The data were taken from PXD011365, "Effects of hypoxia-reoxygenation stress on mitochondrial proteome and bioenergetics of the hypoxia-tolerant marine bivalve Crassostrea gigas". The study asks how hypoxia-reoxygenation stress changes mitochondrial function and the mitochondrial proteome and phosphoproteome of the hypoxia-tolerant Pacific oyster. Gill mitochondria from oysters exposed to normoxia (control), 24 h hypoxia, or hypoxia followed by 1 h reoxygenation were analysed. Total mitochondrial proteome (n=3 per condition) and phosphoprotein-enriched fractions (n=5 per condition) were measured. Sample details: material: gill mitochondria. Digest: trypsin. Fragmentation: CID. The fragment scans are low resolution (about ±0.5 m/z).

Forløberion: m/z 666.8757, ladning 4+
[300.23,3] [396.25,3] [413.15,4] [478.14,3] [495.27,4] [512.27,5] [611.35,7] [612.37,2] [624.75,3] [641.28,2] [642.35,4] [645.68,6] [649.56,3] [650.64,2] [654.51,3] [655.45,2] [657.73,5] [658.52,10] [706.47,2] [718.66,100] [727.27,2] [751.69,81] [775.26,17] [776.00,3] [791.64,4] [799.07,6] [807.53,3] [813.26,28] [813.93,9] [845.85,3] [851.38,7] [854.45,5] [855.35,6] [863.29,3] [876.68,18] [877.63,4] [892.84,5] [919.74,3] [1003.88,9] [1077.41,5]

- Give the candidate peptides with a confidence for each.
  1. INNAVFPALQGGPHQHQIGALAVALK (near certain, 99%)

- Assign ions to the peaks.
  b4 (413.15), b5 (512.27), b6-H2O (641.28), b6-NH3 (642.35), y21+++ (718.66), y22+++ (751.69), y23+++ (775.26), y16++ (799.07), y24+++ (813.26), y18++ (919.74), y20++ (1003.88)